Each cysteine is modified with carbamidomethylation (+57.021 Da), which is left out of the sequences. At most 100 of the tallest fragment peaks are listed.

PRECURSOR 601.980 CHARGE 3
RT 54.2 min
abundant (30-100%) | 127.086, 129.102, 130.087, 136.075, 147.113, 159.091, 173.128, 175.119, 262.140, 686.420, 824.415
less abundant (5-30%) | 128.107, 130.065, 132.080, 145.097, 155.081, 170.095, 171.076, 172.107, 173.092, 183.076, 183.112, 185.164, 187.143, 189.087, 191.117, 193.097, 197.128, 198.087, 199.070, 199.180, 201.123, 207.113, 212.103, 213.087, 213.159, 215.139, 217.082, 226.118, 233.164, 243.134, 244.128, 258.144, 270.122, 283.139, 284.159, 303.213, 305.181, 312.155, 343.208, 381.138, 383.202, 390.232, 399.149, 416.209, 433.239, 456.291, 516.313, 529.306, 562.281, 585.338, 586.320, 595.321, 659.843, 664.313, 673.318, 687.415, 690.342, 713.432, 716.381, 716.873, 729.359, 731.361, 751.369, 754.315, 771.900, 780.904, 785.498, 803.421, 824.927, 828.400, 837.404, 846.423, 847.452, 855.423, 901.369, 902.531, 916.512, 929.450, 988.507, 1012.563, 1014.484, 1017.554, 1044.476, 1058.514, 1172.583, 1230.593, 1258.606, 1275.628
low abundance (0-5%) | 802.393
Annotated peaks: -
Match: unassigned
Precursor neutral mass: 1802.918 Da

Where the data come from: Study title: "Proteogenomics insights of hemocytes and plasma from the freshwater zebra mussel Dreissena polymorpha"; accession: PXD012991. Origin (species): Dreissena polymorpha. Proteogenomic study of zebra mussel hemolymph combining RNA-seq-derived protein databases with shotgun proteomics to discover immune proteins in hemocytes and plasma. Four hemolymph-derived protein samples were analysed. Enzyme used for proteolysis: trypsin. Mass spectrometer used: Q Exactive.